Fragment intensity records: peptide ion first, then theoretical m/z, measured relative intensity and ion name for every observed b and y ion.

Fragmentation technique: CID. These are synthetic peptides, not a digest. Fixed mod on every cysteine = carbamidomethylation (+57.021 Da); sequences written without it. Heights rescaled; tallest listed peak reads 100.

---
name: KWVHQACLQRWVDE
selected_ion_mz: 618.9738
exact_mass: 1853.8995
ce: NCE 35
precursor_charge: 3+
mz: [263.087,276.158,315.182,340.187,352.672,362.156,375.706,414.250,416.701,455.721,473.243,512.263,548.235,551.309,553.258,576.293,588.777,652.806,654.343,679.367,704.336,721.336,747.383,750.405,770.870,796.917,832.395,854.430,863.910,910.435,945.479,1023.519,1105.510,1151.578,1176.547,1304.605,1307.679]
rel_int: [14,1,1,4,1,3,8,2,1,9,2,9,4,10,3,10,2,2,11,2,8,12,18,3,6,100,10,58,42,1,7,1,5,1,3,1,1]
assignment: ["y2+","b4++","b2+","b5++","y5++","y3+","b6++","b3+","y6++","b7++","y7++","b8++","y4+","b4+","y8++","b9++","y9++","y10++","b10++","b5+","y5+","y11++","b11++","b6+","y12++","b12++","y6+","b13++","y13++","b7+","y7+","b8+","y8+","b9+","y9+","y10+","b10+"]

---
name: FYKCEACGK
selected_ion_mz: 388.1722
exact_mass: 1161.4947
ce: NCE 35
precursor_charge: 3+
mz: [147.113,182.586,204.134,218.105,220.121,282.626,300.136,311.139,362.641,364.165,364.657,400.176,426.689,435.202,439.234,480.191,508.220,508.702,564.245,599.265,724.275,728.307,799.344,852.370]
rel_int: [1,1,2,1,1,1,3,8,3,19,19,5,100,14,1,2,73,58,4,1,8,1,1,1]
assignment: ["y1+","y3++","y2+","y4++","b3++","y5++","b4++","b2+","y6++","y3+","b5++","b6++","y7++","y4+","b3+","b7++","y8++","b8++","y5+","b4+","y6+","b5+","b6+","y7+"]

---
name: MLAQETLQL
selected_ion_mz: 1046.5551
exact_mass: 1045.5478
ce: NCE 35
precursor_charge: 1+
mz: [316.169,373.245,444.228,474.292,573.270,603.335,674.318,731.393,787.402,802.430,915.460,915.515]
rel_int: [1,1,4,1,13,6,22,8,81,13,100,100]
assignment: ["b3+","y3+","b4+","y4+","b5+","y5+","b6+","y6+","b7+","y7+","b8+","y8+"]